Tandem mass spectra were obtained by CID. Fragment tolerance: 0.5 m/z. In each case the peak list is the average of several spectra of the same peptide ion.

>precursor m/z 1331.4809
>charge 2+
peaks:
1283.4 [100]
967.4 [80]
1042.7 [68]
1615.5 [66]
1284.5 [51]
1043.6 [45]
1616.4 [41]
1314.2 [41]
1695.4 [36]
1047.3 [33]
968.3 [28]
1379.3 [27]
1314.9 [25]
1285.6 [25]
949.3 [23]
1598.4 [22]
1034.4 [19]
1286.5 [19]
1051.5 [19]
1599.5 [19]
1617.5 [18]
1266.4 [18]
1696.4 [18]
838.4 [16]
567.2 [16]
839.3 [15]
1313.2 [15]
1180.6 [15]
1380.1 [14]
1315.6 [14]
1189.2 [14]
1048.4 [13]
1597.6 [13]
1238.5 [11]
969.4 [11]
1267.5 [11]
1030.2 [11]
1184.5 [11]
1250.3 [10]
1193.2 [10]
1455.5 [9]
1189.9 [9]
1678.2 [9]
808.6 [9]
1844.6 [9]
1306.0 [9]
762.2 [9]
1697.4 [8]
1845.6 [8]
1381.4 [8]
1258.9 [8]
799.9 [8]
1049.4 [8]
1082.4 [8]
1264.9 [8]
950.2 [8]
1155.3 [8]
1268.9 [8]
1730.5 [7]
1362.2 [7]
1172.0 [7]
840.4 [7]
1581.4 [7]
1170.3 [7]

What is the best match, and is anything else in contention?
WVC[Carbamidomethyl]DQENDC[Carbamidomethyl]GDNSDERDC[Carbamidomethyl]EMK
Estimated confidence: very high, 99%

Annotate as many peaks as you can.
y4	567.2
y13²⁺	808.6
y6	838.4
y7-H2O	949.3
y7	967.4
y7+i	968.3
b8-NH3	1030.2
b8	1047.3
b8+i	1048.4
y17²⁺	1051.5
y8	1082.4
b9-H2O or y19²⁺	1189.2
y20²⁺	1238.5
y10-NH3	1266.4
y10-NH3+i	1267.5
y10	1283.4
y10+i	1284.5
b11-NH3	1362.2
b11	1379.3
y11-NH3	1381.4
y12	1455.5
y13-NH3	1598.4
y13-NH3+i	1599.5
y13	1615.5
y13+i	1616.4
b14	1695.4
b14+i	1696.4
y14	1730.5
y15	1844.6
y15+i	1845.6

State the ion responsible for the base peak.
m/z 1283.4 = y10; the last 10 residues (NSDERDCEMK), charge 1+.